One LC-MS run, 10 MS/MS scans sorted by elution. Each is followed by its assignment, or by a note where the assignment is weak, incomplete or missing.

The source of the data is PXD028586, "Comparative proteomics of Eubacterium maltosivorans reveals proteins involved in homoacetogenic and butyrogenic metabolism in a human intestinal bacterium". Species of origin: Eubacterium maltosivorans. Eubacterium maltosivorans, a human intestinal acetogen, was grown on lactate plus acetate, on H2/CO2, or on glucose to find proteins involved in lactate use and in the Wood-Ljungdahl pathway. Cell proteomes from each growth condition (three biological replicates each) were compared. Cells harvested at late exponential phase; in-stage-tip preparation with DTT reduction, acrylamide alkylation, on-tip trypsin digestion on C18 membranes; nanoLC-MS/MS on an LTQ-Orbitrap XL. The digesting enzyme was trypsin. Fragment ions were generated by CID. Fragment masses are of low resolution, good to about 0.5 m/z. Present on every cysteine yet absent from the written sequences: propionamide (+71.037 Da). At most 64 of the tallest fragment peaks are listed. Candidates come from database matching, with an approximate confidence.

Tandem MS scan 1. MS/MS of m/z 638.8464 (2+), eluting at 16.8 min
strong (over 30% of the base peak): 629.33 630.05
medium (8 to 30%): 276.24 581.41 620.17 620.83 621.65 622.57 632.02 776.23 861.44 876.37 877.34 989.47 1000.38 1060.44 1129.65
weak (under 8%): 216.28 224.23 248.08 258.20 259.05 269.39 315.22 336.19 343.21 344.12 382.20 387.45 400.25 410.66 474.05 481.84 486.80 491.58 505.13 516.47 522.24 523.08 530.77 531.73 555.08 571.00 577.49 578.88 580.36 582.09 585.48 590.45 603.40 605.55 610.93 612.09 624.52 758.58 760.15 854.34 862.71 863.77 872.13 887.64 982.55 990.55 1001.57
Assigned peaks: y2 +EK (276.24), y7 (861.44), y8 +K (989.47), y9 +A (1060.44), y10(2+) +T (581.41), b9 (1000.38), b10 +E (1129.65), b8-17 (854.34), b9-18 (982.55), prec-18(2+) (629.33), y8 13C (990.55), b9 13C (1001.57)
Leading candidate: NTAKTELLEEK via the M+1 peak
Confidence: 0.99

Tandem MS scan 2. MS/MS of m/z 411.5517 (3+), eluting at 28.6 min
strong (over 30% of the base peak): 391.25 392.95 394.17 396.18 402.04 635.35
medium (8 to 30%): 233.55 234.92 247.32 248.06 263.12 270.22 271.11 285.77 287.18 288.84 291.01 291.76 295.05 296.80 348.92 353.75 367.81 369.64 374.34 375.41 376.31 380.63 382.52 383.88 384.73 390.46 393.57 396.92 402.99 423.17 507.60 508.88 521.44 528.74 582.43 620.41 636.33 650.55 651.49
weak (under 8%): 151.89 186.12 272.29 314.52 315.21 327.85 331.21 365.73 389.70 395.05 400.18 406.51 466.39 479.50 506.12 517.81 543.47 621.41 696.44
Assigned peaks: y3 +M[Oxidation]EK (423.17), y5 +DI (651.49), y6(2+) +D (383.88), b2 +RL (270.22), b4 +PV (466.39), b6 +DD (696.44), b6(2+) (348.92), b9(2+) +IM[Oxidation]E (543.47), b7-18(2+) (396.18)
Leading candidate: RLPVDDIM[Oxidation]EK via the M+1 peak
Confidence: 0.95

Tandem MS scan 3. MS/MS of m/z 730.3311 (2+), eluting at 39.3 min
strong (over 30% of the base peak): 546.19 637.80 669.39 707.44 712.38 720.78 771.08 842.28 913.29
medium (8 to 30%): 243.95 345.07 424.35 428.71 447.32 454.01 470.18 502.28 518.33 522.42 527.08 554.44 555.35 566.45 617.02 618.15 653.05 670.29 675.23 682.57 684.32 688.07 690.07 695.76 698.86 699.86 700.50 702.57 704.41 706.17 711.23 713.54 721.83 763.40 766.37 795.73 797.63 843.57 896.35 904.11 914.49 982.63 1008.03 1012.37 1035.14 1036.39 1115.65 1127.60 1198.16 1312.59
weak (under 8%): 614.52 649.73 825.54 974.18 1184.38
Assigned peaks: y3 +YNK (424.35), y5 +EM (684.32), y6 +S (771.08), y7 +A (842.28), y8 +A (913.29), y9 +V (1012.37), y10 +D (1127.60), y11(2+) +M[Oxidation] (637.80), b4 (447.32), b5 +V (546.19), b6 +A (617.02), b7 +A (688.07), b9 +SE (904.11), b12 +MYN (1312.59), y2-17 (243.95), y8-17 (896.35), y4 or y10-18(2+) (555.35), prec-18(2+) (720.78), b6 13C (618.15), y8 13C (914.49)
Leading candidate: LAM[Oxidation]DVAASEMYNK via the M+1 peak
Confidence: 0.99

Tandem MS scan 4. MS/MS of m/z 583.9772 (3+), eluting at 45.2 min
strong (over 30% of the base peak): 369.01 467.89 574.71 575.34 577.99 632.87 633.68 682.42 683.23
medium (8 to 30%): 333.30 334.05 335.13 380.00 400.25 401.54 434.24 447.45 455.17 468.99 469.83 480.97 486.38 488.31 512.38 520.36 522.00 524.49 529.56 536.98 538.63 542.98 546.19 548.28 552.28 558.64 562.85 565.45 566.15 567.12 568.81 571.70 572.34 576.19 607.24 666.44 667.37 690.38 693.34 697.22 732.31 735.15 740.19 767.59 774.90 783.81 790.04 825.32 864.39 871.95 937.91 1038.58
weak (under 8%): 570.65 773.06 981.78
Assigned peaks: y4 (400.25), y9 (1038.58), y11(2+) +PE (632.87), y12(2+) +V (682.42), y14(2+) +AV (767.59), b7-18 (693.34), y6 or b12-18(2+) (666.44), prec-18(3+) (577.99)
Leading candidate: QSAVVPEMLKHEGPAR via the M+1 peak
Confidence: 0.95

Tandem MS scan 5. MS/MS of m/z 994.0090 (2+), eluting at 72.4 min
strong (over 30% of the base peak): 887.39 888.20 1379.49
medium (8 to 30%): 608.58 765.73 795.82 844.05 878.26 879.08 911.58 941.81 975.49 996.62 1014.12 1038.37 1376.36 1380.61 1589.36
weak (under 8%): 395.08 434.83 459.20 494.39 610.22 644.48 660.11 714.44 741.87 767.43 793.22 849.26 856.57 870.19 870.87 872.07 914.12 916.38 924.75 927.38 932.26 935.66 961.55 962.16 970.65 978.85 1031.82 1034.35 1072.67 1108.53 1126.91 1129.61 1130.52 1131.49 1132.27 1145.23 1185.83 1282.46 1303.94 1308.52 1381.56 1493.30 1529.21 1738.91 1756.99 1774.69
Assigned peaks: y6 (610.22), y10 (1145.23), y11 +H (1282.46), y12 +P (1379.49), y14 +PI (1589.36), y14(2+) (795.82), y16(2+) +PS (887.39), b10 (1130.52), b12 +FV (1376.36), y16-18(2+) (878.26), b10 13C (1131.49), y12 13C (1380.61)
Leading candidate: VIPSPIPHCDFVSSSTTK via the M+1 peak
Confidence: 0.99

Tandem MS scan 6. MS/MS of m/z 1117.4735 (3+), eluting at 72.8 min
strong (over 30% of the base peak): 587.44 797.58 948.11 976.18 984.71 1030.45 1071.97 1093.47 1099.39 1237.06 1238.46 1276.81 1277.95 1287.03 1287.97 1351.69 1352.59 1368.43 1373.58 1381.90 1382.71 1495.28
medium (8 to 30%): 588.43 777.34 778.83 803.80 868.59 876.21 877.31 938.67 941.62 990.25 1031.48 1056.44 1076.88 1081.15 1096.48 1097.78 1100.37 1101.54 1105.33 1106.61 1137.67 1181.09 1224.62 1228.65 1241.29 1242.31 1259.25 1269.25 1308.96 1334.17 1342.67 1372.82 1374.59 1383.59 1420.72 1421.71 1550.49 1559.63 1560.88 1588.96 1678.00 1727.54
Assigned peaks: y5 (587.44), y7 +PI (797.58), y8 +A (868.59), y10 +GC (1099.39), y18(2+) (984.71), y23(2+) (1287.03), y24(2+) +E (1351.69), b6 (777.34), b12(2+) (778.83), b26(2+) (1495.28), b27(2+) +E (1559.63), y5 13C (588.43), y10 13C (1100.37)
Leading candidate: MEYSHEVNSMCCVASN[Deamidated]ANHGCAPIPEEGR via the M+1 peak
Confidence: 0.60
Alternative assignments: MEYSHEVN[Deamidated]SMCCVASNANHGCAPIPEEGR via the M+1 peak (0.20); MEYSHEVNSMCCVASNAN[Deamidated]HGCAPIPEEGR via the M+1 peak (0.10)

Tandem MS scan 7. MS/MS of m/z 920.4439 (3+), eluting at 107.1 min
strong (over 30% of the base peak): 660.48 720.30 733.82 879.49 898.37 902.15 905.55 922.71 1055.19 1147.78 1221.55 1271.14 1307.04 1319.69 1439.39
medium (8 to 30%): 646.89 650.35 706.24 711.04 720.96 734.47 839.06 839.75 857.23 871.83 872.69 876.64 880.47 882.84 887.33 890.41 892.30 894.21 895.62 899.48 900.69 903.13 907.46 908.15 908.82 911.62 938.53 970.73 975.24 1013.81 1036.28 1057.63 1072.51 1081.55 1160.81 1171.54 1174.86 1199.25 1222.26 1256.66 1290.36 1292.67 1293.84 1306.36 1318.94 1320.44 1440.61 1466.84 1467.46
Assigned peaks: y6 (650.35), y8 +TQ (879.49), y12 (1319.69), y12(2+) (660.48), y13 +F (1466.84), y13(2+) (733.82), y24(2+) (1306.36), b12 (1292.67), b12(2+) (646.89), b13(2+) +F (720.30), b19(2+) (1055.19), b22(2+) +ADF (1221.55), b23(2+) +V (1271.14), b24(2+) +A (1307.04), y8 13C (880.47), b12 13C (1293.84)
Leading candidate: M[Oxidation]GKSSIEVESVEFPEDVTQADFVAK via the M+1 peak
Confidence: 0.90

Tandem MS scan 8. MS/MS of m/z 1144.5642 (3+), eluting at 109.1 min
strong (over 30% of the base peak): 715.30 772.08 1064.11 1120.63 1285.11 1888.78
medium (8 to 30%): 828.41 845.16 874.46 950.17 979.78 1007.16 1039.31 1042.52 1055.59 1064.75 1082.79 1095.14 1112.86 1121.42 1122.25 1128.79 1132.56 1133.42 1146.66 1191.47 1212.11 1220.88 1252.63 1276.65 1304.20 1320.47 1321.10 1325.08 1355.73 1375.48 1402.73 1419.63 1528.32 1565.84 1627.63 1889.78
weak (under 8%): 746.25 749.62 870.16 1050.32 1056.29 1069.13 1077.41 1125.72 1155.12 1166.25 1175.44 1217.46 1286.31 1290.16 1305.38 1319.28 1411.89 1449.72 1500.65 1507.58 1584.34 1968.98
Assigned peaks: y13(2+) (715.30), y14(2+) +N (772.08), y15(2+) +I (828.41), y17(2+) +DQ (950.17), y18(2+) +N (1007.16), y19(2+) +N (1064.11), y20(2+) +I (1120.63), y22(2+) +EA (1220.88), y24(2+) +AQ (1320.47), y25(2+) +A (1355.73), y28(2+) +SEE (1528.32), b11 (1191.47), b17 (1888.78), b19(2+) +NP (1050.32), b26(2+) (1419.63), b28(2+) +YE (1565.84), y9-18 (1042.52), b24(2+) or y23(2+) (1285.11), b17 13C (1889.78)
Leading candidate: VFESEEAAQEAINNDQINPGDVVVIRYEGPK via the M+1 peak
Confidence: 0.60
Alternative assignments: VFESEEAAQ[Deamidated]EAINNDQINPGDVVVIRYEGPK (0.20); VFESEEAAQEAIN[Deamidated]NDQINPGDVVVIRYEGPK (0.15)

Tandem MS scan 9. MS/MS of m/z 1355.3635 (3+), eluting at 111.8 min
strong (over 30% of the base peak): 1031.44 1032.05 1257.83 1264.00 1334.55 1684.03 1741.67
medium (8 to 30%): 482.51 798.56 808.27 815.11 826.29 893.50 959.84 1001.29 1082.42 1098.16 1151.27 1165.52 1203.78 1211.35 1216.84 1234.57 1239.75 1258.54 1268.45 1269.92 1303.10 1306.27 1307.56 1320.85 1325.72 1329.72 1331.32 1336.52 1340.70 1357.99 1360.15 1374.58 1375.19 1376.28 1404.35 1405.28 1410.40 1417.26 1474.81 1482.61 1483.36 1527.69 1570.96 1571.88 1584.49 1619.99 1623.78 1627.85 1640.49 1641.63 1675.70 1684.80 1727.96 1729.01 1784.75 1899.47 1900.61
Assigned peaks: y16 (1619.99), y21(2+) (1031.44), y22(2+) +T (1082.42), y30(2+) (1482.61), y33(2+) +CLD (1684.03), y37(3+) (1264.00), b12 (1325.72), b14 +AM (1527.69), b19(2+) (1001.29), b22(2+) +PGC (1165.52), b27(2+) (1329.72), b33(2+) (1627.85), b39(3+) (1306.27), y37-18(3+) (1257.83), b15-17 (1623.78), y25(3+) or y7 (808.27), y26(2+) or b38(3+) (1268.45), b12-18 or y12 (1307.56), y34(2+) or b16 (1741.67)
Leading candidate: TGDAHVDCLDKVAMITSATPGCGGGTGPITTALLAQHVIK via the M+2 peak
Confidence: 0.90

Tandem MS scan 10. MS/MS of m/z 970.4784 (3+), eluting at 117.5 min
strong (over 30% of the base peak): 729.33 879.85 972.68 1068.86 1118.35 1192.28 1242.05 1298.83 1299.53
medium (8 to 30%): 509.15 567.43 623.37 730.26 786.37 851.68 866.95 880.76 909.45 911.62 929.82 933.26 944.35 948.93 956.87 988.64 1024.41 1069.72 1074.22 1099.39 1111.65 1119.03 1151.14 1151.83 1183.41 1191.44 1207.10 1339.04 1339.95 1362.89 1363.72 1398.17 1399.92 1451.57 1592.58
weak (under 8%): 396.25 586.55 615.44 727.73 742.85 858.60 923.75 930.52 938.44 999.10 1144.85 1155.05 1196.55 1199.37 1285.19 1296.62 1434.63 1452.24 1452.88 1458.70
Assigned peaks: y11(2+) (623.37), y13(2+) +PD (729.33), y14(2+) +I (786.37), y15(2+) +M (851.68), y16(2+) +G (879.85), y17(2+) +V (929.82), y19(2+) +YD (1068.86), y20(2+) +V (1118.35), y21(2+) +F (1191.44), y23(2+) +DV (1298.83), y25(2+) +GA (1362.89), y26(2+) +A (1398.17), b14 (1451.57), b19(2+) (972.68)
Leading candidate: LAGADVFVYDVGMIPDLPADCDAVDKK via the M+1 peak
Confidence: 0.90